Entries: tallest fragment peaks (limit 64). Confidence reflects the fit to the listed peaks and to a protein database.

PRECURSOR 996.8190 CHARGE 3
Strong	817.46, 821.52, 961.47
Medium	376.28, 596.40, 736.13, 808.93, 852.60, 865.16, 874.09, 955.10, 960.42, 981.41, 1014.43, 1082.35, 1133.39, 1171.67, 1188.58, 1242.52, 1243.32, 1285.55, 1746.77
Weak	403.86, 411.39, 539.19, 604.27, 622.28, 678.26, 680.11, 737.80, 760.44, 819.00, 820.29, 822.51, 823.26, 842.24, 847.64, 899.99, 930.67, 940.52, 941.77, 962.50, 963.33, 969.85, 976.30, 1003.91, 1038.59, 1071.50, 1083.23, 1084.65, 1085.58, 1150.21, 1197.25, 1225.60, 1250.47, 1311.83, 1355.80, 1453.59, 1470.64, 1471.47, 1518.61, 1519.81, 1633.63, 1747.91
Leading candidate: [TMT6plex]-GALC[Carbamidomethyl]DTNPLNGQYIC[Carbamidomethyl]TC[Carbamidomethyl]PQGYK[TMT6plex] [99%]
PTMs: a TMT 6/10/11-plex tag on the N-terminus, carbamidomethylation on C4, carbamidomethylation on C15, carbamidomethylation on C17 and a TMT 6/10/11-plex tag on K22
Stretches of unproven order: G1-T6, P8-L9, G11-Q12
Annotation: y5 (821.52) | b13^2 (817.46) | b7 (961.47) | b14^2 (874.09) | y8 (1242.52) | y15^2 (1014.43) | b14 (1746.77) | y6 (981.41) | y1 (376.28) | b10 (1285.55) | b12^2 (736.13) | y12^2 (852.60) | b18^2 (1133.39) | b9 (1171.67) | b14-H2O^2 (865.16) | y3 (596.40) | y7 (1082.35) | b19^2 (1197.25) | b20^2 or y8-NH3 (1225.60) | b12 (1470.64) | y7 iso1 (1083.23) | y9 (1355.80) | y9^2 (678.26) | b13 (1633.63) | y2 (539.19) | b7 iso1 (962.50) | y5^2 (411.39) | b17^2 (1084.65) | y16^2 (1071.50) | b12-NH3 (1453.59) | y10 (1518.61) | b6 (847.64) | y5 iso1 (822.51) | b12 iso1 (1471.47) | b14 iso1 (1747.91)

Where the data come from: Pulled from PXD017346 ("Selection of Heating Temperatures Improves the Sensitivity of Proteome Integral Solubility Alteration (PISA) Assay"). Origin (species): Homo sapiens. Recorded for this sample: material: cell line lysate. The digest was prepared with trypsin. Fragmentation: CID; instrument: Orbitrap Fusion. MS2 resolution: low (0.5 m/z tolerance).